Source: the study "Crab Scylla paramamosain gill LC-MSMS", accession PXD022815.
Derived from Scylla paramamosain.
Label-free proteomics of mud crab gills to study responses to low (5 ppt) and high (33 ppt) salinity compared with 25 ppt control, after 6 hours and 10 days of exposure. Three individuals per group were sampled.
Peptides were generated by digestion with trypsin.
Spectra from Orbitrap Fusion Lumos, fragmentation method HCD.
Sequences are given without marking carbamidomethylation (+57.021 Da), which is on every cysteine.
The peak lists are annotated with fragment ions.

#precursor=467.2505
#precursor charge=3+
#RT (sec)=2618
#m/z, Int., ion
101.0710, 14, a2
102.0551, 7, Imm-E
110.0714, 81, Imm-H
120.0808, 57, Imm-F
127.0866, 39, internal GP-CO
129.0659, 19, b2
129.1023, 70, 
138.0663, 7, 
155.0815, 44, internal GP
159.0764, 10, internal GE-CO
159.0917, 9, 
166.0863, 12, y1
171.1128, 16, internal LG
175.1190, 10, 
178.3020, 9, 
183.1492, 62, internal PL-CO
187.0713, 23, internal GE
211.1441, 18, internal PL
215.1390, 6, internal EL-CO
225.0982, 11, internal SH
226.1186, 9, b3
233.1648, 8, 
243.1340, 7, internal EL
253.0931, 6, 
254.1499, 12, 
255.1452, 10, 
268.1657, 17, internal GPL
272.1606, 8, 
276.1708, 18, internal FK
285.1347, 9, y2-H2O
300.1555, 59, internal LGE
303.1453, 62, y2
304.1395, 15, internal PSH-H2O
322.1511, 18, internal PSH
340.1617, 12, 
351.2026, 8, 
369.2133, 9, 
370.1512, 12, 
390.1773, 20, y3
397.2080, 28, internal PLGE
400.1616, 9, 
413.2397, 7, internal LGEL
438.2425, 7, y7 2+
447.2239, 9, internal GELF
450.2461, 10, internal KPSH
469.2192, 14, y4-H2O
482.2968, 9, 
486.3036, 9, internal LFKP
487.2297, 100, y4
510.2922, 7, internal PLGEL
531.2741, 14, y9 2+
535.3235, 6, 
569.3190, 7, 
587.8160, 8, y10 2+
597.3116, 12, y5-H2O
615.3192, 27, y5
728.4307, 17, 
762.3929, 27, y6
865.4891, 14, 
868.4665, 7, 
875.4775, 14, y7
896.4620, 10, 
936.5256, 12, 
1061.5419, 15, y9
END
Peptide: AGPLGELFKPSHF
Confidence: secure, 99%
Could also be: nothing close
Formula: C67H98N16O17
Mass error: +0.1 ppm
Bond coverage: 10 of 12
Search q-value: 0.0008
Species: Scylla paramamosain
Cleavage: one end was not made by the enzyme